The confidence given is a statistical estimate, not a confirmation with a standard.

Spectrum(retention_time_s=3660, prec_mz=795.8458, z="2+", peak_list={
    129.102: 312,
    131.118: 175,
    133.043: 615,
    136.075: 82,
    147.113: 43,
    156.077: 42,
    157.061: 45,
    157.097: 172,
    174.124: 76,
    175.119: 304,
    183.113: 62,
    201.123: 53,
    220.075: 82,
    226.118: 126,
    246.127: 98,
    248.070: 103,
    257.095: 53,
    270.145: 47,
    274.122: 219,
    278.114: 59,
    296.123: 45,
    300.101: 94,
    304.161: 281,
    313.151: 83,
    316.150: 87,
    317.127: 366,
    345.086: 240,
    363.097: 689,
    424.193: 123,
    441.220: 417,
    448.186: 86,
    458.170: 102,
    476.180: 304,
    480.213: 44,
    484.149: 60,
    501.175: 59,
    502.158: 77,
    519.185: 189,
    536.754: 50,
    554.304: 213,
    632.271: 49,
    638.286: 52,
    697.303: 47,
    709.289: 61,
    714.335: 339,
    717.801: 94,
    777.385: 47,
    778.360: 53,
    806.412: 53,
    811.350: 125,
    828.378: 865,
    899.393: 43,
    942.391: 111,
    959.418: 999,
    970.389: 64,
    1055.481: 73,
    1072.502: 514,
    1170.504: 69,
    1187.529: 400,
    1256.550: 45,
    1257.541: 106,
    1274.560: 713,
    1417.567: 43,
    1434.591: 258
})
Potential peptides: {"(carb)-LC(cam)SDLMNC(cam)LHER": "99%"}
Formula: C62H103N21O22S3 | Theoretical neutral mass: 1589.6749 Da | From protein: Protein kinase C and casein kinase substrate in neurons protein 2 (PACSIN2, Q9UNF0) | Taxon: Homo sapiens | Measured neutral mass: 1589.677 Da
Identified fragments: 175.119 = y1, 304.161 = y2, 441.220 = y3, 554.304 = y4, 714.335 = y5, 828.378 = y6, 959.418 = y7, 480.213 = y7++, 1072.502 = y8, 536.754 = y8++, 1187.529 = y9, 1274.560 = y10, 1434.591 = y11, 717.801 = y11++, 157.097 = b1, 317.127 = b2, 519.185 = b4, 632.271 = b5, 424.193 = y3-NH3, 697.303 = y5-NH3, 811.350 = y6-NH3, 942.391 = y7-NH3, 1055.481 = y8-NH3, 1170.504 = y9-NH3, 1256.550 = y10-H2O, 1257.541 = y10-NH3, 1417.567 = y11-NH3, 709.289 = y11-NH3++, 501.175 = b4-H2O, 129.102 = a1, 220.075 = internal C(cam)S-CO, 246.127 = internal C(cam)L-CO, 248.070 = internal C(cam)S, 274.122 = internal C(cam)L, 316.150 = internal SDL, 345.086 = internal C(cam)SD-H2O, 363.097 = internal C(cam)SD, 476.180 = internal C(cam)SDL, 133.043 = immonium C(cam)

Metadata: The sample under study is from Homo sapiens. Sample conditions: clinical group: histologically normal; time: adult; material: CD4+ T cells; extract: basic reversed-phase peptide fractionation; method: basic reversed-phase fractionation, LTQ Orbitrap Elite; fraction: 09. The peptides result from digestion with trypsin. Dissociation method: HCD.